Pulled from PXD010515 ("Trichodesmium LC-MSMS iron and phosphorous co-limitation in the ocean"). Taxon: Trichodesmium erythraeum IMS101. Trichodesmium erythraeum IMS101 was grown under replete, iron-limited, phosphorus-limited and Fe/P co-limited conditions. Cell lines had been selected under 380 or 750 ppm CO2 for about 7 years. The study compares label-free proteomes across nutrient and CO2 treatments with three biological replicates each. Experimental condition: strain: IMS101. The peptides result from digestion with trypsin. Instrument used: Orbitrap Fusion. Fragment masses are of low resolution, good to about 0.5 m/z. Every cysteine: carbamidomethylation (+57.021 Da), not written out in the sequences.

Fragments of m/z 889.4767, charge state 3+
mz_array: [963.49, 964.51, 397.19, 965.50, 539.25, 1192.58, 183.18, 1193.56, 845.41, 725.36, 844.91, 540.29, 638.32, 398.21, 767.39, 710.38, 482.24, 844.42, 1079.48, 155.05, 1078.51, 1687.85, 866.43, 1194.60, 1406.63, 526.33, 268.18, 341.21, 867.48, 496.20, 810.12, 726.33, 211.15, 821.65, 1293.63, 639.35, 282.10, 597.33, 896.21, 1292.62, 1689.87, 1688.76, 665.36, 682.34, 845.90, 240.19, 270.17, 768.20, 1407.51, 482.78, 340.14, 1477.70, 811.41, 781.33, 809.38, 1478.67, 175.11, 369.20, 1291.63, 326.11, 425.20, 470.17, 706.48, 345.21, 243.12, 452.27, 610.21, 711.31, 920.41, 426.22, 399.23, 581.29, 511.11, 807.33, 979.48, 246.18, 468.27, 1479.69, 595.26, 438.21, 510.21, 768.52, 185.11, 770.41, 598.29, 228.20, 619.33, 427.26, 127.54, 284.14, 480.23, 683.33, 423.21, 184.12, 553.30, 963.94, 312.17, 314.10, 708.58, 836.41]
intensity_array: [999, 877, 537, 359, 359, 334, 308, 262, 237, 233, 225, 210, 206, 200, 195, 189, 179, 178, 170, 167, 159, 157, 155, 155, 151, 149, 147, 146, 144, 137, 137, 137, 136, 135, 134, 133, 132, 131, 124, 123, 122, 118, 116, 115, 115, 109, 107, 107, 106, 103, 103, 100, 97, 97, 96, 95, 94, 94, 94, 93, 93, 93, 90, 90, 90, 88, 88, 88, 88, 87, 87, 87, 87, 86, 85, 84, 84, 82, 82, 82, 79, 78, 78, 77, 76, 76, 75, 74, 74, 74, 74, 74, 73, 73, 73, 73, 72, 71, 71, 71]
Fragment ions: 175.11 is y1 | 246.18 is y2 | 345.21 is y3 | 482.24 is y4 | 539.25 is y5 | 270.17 is y5(2+) | 638.32 is y6 | 767.39 is y7 | 963.49 is y9 | 1078.51 is y10 | 1192.58 is y11 | 1291.63 is y12 | 1406.63 is y13 | 1477.70 is y14 | 1687.85 is y16 | 844.91 is y16(2+) | 155.05 is b2 | 268.18 is b3 | 397.19 is b4 | 526.33 is b5 | 597.33 is b6 | 710.38 is b7 | 809.38 is b8 | 979.48 is b10 | 228.20 is y2-H2O | 240.19 is a3 | 369.20 is a4 | 682.34 is a7 | 866.43 is y8 or b9 | 398.21 is b4 M+1 | 711.31 is b7 M+1 | 768.20 is y7 M+1 | 1193.56 is y11 M+1 | 1407.51 is y13 M+1 | 1478.67 is y14 M+1 | 1688.76 is y16 M+1
ID: GPIEEALVGIPIADVNDPVEVGHVAR [almost certain]
Modifications: none
Molecular formula: C118H192N32O38
Error: +0.3 ppm
Explained intensity: 45%
Cleavages seen: 21 of 25
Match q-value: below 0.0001
From protein: Hydrogen:quinone oxidoreductase (Tery_3368, Q10Z54)
Protein positions: 482-507
Order taken from the database: G1-P2, G9-I10, P11-I12, P18-V19